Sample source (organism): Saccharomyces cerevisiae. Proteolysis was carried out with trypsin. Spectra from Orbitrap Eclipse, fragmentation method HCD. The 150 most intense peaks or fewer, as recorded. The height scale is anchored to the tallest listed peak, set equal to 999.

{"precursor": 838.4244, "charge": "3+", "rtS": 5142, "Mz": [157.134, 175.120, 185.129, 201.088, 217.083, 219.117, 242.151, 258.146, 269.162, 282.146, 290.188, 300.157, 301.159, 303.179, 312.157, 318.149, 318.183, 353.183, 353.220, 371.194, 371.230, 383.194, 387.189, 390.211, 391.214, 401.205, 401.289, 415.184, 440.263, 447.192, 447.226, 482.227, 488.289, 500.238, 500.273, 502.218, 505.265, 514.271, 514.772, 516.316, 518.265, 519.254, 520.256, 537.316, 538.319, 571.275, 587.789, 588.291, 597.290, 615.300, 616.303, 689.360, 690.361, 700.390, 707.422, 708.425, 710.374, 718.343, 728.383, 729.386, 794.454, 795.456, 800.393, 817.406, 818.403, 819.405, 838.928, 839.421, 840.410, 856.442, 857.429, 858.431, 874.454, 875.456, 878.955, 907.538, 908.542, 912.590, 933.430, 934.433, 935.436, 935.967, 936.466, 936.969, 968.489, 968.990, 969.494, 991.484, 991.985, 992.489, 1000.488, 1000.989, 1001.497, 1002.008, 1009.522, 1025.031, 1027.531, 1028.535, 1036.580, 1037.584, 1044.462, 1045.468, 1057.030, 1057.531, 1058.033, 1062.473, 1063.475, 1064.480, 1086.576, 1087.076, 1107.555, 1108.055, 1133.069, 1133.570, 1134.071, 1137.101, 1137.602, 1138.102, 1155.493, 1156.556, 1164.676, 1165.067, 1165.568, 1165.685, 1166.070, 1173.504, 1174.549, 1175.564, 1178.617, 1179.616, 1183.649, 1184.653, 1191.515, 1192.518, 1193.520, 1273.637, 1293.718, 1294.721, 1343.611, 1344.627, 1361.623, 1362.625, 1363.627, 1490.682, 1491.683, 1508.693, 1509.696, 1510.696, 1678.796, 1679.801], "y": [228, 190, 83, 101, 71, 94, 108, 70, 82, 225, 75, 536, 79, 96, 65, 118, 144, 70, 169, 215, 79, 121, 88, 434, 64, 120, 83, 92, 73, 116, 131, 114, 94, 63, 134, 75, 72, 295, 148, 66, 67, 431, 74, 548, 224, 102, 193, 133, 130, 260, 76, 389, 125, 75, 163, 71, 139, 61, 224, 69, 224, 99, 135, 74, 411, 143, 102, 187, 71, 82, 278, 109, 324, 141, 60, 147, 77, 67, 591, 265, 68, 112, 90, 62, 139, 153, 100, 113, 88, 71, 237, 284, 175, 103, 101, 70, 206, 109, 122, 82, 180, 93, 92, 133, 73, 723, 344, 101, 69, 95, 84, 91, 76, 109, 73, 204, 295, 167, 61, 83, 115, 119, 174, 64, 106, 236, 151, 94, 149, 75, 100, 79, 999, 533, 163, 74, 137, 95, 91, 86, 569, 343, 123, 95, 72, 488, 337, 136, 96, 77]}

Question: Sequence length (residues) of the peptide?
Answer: Its length is 21 residues.

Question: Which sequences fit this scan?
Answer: ALDTIEDDM(ox)SIEHDLK(ac)IDLLR
Probability: 0.99
Other candidates: none

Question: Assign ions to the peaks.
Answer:
157.134	a2
175.120	y1
185.129	b2
282.146	b3-H2O
300.157	b3
301.159	b3 M+1
383.194	b4-H2O
401.205	b4
401.289	y3
516.316	y4
912.590	y7
935.967	y15++
936.466	y15++ M+1
936.969	y15++ M+2
968.489	y16-CH4SO++
968.990	y16-CH4SO++ M+1
969.494	y16-CH4SO++ M+2
991.484	y16-H2O++
991.985	y16-H2O++ M+1
992.489	y16-H2O++ M+2
1000.488	y16++
1000.989	y16++ M+1
1001.497	y16++ M+2
1025.031	y17-CH4SO++
1057.030	y17++
1057.531	y17++ M+1
1058.033	y17++ M+2
1107.555	y18++
1108.055	y18++ M+1
1133.069	y19-CH4SO++
1133.570	y19-CH4SO++ M+1
1134.071	y19-CH4SO++ M+2
1156.556	y19-NH3++
1164.676	y9
1165.067	y19++
1165.568	y19++ M+1
1165.685	y9 M+1
1166.070	y19++ M+2
1293.718	y10
1294.721	y10 M+1